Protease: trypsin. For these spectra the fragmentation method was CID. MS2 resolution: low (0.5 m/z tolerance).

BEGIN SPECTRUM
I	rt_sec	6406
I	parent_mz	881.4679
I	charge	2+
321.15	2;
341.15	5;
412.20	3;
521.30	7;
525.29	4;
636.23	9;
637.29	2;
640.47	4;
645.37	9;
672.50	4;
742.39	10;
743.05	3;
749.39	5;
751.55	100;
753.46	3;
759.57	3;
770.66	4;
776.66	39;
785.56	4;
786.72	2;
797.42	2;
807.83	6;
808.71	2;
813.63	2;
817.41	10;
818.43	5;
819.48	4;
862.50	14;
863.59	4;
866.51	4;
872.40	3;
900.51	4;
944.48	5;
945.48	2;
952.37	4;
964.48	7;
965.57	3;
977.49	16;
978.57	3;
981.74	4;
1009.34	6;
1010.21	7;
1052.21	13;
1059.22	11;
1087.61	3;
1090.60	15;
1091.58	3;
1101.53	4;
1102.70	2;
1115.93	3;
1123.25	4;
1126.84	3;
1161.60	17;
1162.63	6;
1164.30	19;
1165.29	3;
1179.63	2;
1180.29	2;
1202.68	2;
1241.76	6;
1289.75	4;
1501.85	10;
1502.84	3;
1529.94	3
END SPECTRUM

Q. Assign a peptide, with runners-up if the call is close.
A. FLPDKAIDLIDEASSK (near certain, 99%)

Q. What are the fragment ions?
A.
321.15 → y3
521.30 → y5
636.23 → y6
749.39 → y7
862.50 → y8
977.49 → y9
1090.60 → y10
1161.60 → y11
1289.75 → y12
645.37 → y12^2
1501.85 → y14
751.55 → y14^2
672.50 → b6
785.56 → b7
900.51 → b8
1241.76 → b11
742.39 → y14-H2O^2
637.29 → y6 isotope
863.59 → y8 isotope
978.57 → y9 isotope
1091.58 → y10 isotope
1162.63 → y11 isotope
1502.84 → y14 isotope

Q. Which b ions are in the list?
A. b6, b7, b8 and b11.

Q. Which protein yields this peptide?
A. ATP-dependent Clp protease ATP-binding subunit ClpC (clpC, Q99W78), residues 386 to 401.

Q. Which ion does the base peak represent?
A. Ion: y14^2. m/z: 751.55. Corresponds to the last 14 residues (PDKAIDLIDEASSK), charge 2+.